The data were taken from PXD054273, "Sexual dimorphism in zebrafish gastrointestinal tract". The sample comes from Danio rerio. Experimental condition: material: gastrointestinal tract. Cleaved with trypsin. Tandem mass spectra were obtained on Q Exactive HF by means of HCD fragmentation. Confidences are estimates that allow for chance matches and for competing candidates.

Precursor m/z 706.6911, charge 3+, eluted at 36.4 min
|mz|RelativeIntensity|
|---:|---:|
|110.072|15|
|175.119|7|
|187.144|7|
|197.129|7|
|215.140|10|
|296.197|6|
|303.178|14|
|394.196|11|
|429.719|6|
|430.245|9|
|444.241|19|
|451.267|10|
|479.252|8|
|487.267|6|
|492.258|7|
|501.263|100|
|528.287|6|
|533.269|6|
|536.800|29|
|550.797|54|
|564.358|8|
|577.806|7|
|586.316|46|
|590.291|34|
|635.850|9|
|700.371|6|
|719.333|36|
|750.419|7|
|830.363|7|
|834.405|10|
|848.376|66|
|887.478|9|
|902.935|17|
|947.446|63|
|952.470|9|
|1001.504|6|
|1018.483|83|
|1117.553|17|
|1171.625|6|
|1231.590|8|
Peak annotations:
ion	m/z
y1 +R	175.119
y2 +Q	303.178
y4 +TE	533.269
y5 +G	590.291
y6 +E	719.333
y7 +E	848.376
y8 +V	947.446
y9 +A	1018.483
y10 +V	1117.553
y11 +N	1231.590
y15^2	834.405
y16^2 +H	902.935
y17^2 +V	952.470
b2 +LT	215.140
b4 +VH	451.267
b7 +LGE	750.419
b8 +H	887.478
b8^2	444.241
b9^2 +N	501.263
b10^2 +V	550.797
b11 +A	1171.625
b11^2	586.316
b12^2 +V	635.850
b13^2 +E	700.371
y7-H2O	830.363
b2-H2O	197.129
b3-H2O	296.197
b9-H2O^2	492.258
b11-NH3^2	577.806
a2	187.144
immonium H	110.072
Proposed peptide: LTVHLGEHNVAVEEGTEQR
Assignment confidence: 99%
Formula: C89H144N28O32
Monoisotopic mass: 2117.0501 Da
Mass error: +0.6 ppm
Bonds covered: 14 of 18
Order taken from the database: L1-T2, L5-E7, T16-E17